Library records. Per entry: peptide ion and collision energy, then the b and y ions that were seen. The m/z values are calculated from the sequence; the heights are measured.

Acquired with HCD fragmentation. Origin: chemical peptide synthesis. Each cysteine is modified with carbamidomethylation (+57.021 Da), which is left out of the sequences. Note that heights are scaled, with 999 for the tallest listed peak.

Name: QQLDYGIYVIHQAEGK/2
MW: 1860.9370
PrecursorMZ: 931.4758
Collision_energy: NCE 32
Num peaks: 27
147.113 60 y1
204.134 300 y2
257.124 470 b2
333.177 100 y3
370.208 150 b3
404.214 330 y4
485.235 60 b4
522.777 70 y9^2+
532.273 330 y5
607.830 20 y11^2+
648.299 40 b5
665.843 50 b11^2+
669.331 999 y6
705.320 50 b6
765.391 20 b13^2+
782.416 519 y7
818.404 20 b7
858.423 30 b15^2+
881.484 350 y8
1044.547 809 y9
1080.536 20 b9
1157.631 120 y10
1214.653 509 y11
1330.679 30 b11
1377.716 270 y12
1492.743 210 y13
1605.827 210 y14

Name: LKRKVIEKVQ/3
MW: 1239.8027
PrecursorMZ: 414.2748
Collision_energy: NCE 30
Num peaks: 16
147.076 729 y1
246.145 320 y2
263.695 210 b4^2+
313.229 579 b5^2+
369.771 280 b6^2+
374.240 270 y3
434.292 250 b7^2+
498.340 460 b8^2+
500.319 440 y8^2+
503.282 559 y4
526.382 200 b4
547.874 450 b9^2+
564.367 999 y9^2+
616.366 280 y5
625.451 240 b5
867.577 210 b7

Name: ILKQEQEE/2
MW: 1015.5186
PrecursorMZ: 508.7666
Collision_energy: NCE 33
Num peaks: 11
148.060 310 y1
227.175 210 b2
277.103 60 y2
370.719 50 b6^2+
405.162 60 y3
483.329 80 b4
612.372 80 b5
662.263 40 y5
740.430 80 b6
790.358 999 y6
903.442 440 y7

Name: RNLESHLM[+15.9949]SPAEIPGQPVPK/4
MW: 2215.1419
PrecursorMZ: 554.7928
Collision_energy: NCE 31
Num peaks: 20
147.113 90 y1
244.166 280 y2
361.713 609 y7^2+
369.188 30 b6^2+
425.730 30 b7^2+
440.287 140 y4
499.248 140 b8^2+
513.278 30 b4
542.764 290 b9^2+
591.290 70 b10^2+
600.310 30 b5
625.367 140 y6
626.809 360 b11^2+
691.330 999 b12^2+
722.420 749 y7
737.369 70 b6
747.872 80 b13^2+
850.453 90 b7
997.488 50 b8
1084.520 50 b9

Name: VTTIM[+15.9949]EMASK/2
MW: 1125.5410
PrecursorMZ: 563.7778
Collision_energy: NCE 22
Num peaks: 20
147.113 90 y1
201.123 669 b2
234.145 120 y2
302.171 60 b3
305.182 110 y3
413.196 50 y7^2+
415.255 50 b4
436.222 50 y4
463.720 659 y8^2+
514.244 370 y9^2+
562.291 30 b5
565.265 110 y5
691.333 20 b6
712.300 470 y6
822.374 20 b7
825.384 260 y7
893.411 50 b8
926.432 999 y8
980.443 20 b9
1027.480 190 y9

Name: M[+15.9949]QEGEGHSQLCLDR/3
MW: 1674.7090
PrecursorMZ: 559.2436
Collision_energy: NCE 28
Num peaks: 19
175.119 290 y1
276.101 220 b2
282.134 20 y4^2+
290.146 40 y2
393.148 40 b7^2+
403.230 110 y3
405.144 130 b3
436.664 30 b8^2+
514.751 110 y8^2+
543.261 290 y9^2+
563.261 380 y4
607.783 30 y10^2+
636.294 999 y11^2+
676.345 300 y5
700.815 829 y12^2+
764.844 80 y13^2+
804.403 170 y6
891.435 320 y7
1085.516 30 y9